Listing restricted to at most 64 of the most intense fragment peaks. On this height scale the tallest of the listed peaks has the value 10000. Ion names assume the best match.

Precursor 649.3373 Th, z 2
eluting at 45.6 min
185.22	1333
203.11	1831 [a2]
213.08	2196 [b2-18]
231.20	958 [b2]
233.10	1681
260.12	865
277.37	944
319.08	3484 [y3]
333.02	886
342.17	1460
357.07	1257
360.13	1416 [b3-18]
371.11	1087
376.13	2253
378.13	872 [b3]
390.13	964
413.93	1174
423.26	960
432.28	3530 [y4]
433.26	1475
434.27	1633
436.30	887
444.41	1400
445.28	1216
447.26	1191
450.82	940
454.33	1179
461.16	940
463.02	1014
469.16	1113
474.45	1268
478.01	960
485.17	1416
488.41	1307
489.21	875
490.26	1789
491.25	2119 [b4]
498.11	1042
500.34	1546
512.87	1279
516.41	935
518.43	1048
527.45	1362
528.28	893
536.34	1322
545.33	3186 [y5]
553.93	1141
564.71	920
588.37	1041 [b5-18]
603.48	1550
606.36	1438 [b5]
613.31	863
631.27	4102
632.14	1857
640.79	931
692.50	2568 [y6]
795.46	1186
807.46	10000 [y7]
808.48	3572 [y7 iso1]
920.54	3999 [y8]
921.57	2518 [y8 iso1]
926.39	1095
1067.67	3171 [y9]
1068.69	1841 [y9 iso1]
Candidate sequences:
1. ETFIDFILGDK, 0.99
Elemental formula: C61H92N12O19
Matched intensity: 46%
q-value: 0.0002
Measured neutral mass: 1296.660 Da

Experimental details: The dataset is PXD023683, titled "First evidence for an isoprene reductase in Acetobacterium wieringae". Conditions of this sample: organism: enrichment culture (Acetobacterium wieringae and Comamonas sp.); material: cells; medium: H2/bicarbonate minimal medium; treatment: no isoprene; time: 10 days. The enzyme used for digestion was trypsin. Instrument: Orbitrap Fusion Lumos; fragmentation: HCD. Fragments were measured at unit resolution, so match them within 0.5 m/z.